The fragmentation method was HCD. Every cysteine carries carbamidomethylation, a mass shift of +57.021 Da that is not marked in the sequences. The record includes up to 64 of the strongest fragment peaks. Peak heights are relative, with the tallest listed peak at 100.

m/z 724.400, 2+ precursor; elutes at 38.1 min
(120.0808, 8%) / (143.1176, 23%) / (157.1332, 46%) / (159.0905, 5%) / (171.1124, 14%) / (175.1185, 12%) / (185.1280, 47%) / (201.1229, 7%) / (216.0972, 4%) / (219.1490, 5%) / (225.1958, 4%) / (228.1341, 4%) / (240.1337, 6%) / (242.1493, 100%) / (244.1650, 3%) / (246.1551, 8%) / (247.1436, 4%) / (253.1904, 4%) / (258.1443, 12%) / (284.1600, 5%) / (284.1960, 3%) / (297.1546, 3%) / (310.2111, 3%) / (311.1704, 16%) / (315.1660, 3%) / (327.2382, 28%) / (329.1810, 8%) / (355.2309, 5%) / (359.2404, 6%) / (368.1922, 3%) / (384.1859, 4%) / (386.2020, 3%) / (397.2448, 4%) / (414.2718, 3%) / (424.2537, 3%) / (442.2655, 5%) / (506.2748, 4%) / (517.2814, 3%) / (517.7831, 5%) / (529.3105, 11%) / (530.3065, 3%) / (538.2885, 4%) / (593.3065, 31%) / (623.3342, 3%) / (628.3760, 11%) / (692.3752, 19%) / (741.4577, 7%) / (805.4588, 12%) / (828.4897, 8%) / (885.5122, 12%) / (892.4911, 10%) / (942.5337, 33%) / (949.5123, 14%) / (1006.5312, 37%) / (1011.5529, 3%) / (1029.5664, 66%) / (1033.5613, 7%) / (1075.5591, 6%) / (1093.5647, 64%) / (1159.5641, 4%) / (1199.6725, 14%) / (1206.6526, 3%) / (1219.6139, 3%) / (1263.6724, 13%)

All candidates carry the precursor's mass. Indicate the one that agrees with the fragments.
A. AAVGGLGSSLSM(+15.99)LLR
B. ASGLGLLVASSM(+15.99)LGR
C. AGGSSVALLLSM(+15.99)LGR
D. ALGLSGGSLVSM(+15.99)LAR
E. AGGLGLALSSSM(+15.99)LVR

D.

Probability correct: 99%
Fragment matches: y1 +R (175.1185), y2 +A (246.1551), y3 +L (359.2404), y4 +M(+15.99) (506.2748), y5 +S (593.3065), y6 +V (692.3752), y7 +L (805.4588), y8 +S (892.4911), y9 +G (949.5123), y10 +G (1006.5312), y11 +S (1093.5647), y12 +L (1206.6526), y13 +G (1263.6724), b2 +AL (185.1280), b3 +G (242.1493), b4 +L (355.2309), b5 +S (442.2655), y5-CH4SO (529.3105), y6-CH4SO (628.3760), y7-CH4SO (741.4577), y8-CH4SO (828.4897), y9-CH4SO (885.5122), y10-CH4SO (942.5337), y11-CH4SO (1029.5664), y11-H2O (1075.5591), y13-CH4SO (1199.6725), y13-H2O^2 (623.3342), b5-H2O (424.2537), a2 (157.1332), a4 (327.2382), a5 (414.2718), int. LG-CO (143.1176), int. LG (171.1124), int. LS (201.1229), int. GLS-H2O (240.1337), int. GLS (258.1443), int. LGL (284.1960), int. GLSG (315.1660)